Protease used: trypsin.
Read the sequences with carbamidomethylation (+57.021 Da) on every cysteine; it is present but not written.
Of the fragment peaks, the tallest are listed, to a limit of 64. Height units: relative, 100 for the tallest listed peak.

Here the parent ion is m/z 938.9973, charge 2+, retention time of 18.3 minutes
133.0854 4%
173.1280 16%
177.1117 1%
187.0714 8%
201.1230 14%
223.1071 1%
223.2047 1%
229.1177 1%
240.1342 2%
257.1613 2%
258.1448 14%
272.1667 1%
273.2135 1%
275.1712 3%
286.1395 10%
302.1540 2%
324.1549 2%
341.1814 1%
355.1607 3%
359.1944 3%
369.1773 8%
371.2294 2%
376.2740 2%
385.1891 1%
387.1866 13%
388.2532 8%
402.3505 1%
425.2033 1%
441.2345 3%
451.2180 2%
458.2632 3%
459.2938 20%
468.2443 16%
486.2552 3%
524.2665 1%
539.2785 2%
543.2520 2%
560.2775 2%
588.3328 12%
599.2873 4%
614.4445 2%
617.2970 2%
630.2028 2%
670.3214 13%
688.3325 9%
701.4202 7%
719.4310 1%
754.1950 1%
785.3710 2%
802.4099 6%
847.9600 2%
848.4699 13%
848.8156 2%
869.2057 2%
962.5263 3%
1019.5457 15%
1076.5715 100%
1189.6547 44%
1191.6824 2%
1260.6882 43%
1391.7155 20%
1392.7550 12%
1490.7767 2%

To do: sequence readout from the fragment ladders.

The precursor has m/z 938.9973 and charge 2+, which gives a neutral mass of 1875.980 Da.

We read the y series from the C-terminus, starting from water plus a proton (19.018):
y2 275.1712: +256.1534 = a gap, perhaps K + Q
y3 388.2532: +113.0820 = L/I
y4 459.2938: +71.0406 = A
y5 588.3328: +129.0390 = E
y6 701.4202: +113.0874 = L/I
y8 962.5263: +261.1061 = a gap, perhaps F + N
y9 1019.5457: +57.0194 = G
y10 1076.5715: +57.0258 = G
y11 1189.6547: +113.0832 = L/I
y12 1260.6882: +71.0335 = A
y13 1391.7155: +131.0273 = M
Beyond the last y ion, up to the whole peptide (MH+): 485.27 = an unread stretch

b series read N-terminus first; origin at a proton (1.007):
b2 201.1230: +200.1157 = a gap, perhaps L/I + S, or T + V
b3 258.1448: +57.0218 = G
b4 387.1866: +129.0418 = E
b5 486.2552: +99.0686 = V
b6 617.2970: +131.0418 = M
b7 688.3325: +71.0355 = A

Result: [200.1157 Da]GEVMALGG[261.1061 Da]LEAL[256.1534 Da], incomplete where a mass is shown. Each L may be isoleucine.

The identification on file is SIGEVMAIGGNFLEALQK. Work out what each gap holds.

200.1157: SI, 200.116 by calculation
261.1061: NF, 261.111 by calculation
256.1534: QK, 256.154 by calculation
The peptide's calculated mass is 1875.976 Da.

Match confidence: very high
Assigned peaks: y2 275.1712, y3 388.2532, y4 459.2938, y5 588.3328, y6 701.4202, y8 962.5263, y9 1019.5457, y10 1076.5715, y11 1189.6547, y12 1260.6882, y13 1391.7155, b2 201.1230, b3 258.1448, b4 387.1866, b5 486.2552, b6 617.2970, b7 688.3325, y2-H2O 257.1613, y3-NH3 371.2294, b3-H2O 240.1342, b4-H2O 369.1773, b5-H2O 468.2443, b6-H2O 599.2873, b7-H2O 670.3214, a2 173.1280, a4 359.1944, a5 458.2632, internal GE 187.0714, internal EV 229.1177, internal GEV 286.1395, internal VMA 302.1540